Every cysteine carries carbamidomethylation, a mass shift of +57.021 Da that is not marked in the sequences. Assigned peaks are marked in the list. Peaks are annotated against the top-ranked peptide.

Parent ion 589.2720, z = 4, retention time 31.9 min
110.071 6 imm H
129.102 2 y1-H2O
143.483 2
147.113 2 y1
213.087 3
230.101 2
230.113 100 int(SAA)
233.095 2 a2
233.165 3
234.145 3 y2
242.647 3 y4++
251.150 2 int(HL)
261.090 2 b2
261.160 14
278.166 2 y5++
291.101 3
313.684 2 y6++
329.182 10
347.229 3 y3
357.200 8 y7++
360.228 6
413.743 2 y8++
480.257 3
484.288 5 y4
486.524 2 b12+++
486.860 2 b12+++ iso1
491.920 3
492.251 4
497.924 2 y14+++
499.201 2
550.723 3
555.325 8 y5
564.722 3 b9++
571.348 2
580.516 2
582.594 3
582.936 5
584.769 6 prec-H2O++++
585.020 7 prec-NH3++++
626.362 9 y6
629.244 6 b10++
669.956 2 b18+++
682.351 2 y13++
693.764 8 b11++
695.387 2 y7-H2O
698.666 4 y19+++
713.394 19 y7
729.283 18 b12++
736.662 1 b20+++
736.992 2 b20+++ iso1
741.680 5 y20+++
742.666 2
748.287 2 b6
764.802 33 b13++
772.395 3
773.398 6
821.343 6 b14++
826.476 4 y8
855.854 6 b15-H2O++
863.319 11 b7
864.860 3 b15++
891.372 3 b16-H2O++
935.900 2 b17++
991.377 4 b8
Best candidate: MEESRDDQHEEAALSAAHLSK [very high]
Modified residues: none
Calculated mass: 2353.0605 Da
Mass error: -0.7 ppm
Share of listed intensity explained: 80%
Backbone bonds with an ion: 17 of 20
Stretches of unproven order: E3-D6

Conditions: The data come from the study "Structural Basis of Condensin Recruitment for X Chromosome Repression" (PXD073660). Sample source (organism): Caenorhabditis elegans. Recorded for this sample: treatment: BS3 cross-linking; dose: 0.5 mM BS3; extract: in-gel trypsin digest of cross-linked bands. Digestion: trypsin. Acquisition instrument: Orbitrap Ascend.